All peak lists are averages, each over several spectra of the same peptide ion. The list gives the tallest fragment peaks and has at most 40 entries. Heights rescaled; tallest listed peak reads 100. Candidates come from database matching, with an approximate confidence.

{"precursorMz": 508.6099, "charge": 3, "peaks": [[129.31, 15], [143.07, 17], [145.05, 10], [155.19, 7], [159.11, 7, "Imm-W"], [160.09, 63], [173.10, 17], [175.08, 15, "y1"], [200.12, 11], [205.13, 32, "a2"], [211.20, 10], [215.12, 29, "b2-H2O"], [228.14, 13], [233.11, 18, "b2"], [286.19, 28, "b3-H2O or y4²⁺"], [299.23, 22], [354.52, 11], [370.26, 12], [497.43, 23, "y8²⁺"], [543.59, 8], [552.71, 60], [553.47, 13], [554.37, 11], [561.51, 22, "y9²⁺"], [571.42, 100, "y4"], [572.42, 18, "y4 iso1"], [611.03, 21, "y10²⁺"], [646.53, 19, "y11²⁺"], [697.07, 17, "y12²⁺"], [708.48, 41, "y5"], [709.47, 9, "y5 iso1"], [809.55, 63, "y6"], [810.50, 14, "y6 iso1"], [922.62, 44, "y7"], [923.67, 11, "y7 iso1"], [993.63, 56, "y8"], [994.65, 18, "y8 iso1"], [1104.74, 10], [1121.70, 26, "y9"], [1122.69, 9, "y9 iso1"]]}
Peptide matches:
  MTAVQALTHPWLR (99%)
Chemical formula: C69H110N20O17S
Theoretical neutral mass: 1522.8079 Da
Order taken from the database: P10-L12

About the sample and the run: Sampled organism(s): Zea mays. The fragmentation method was HCD. Fragment masses are of low resolution, good to about 0.5 m/z.